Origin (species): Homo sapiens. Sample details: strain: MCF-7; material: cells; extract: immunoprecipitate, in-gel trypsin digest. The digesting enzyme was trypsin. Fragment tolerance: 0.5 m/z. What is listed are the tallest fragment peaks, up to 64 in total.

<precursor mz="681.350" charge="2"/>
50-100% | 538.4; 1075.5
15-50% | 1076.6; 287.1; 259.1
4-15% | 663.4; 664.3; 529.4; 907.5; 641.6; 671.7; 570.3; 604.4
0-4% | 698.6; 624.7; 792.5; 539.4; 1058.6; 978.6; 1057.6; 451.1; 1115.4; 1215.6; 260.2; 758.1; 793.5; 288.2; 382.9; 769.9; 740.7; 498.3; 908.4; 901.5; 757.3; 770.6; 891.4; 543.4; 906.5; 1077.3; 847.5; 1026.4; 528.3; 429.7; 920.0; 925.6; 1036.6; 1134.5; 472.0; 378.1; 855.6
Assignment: [Delta:H(2)C(2)]-LFPADTSPSTATK (0.55)
Precursor neutral mass: 1360.685 Da
Fragment annotation:
- 259.1: a2
- 287.1: b2
- 529.4: y11-H2O^2
- 538.4: y11^2
- 570.3: b5
- 604.4: y6
- 792.5: y8
- 793.5: y8+i
- 907.5: y9
- 908.4: y9+i
- 978.6: y10
- 1057.6: y11-H2O
- 1058.6: y11-NH3
- 1075.5: y11
- 1076.6: y11+i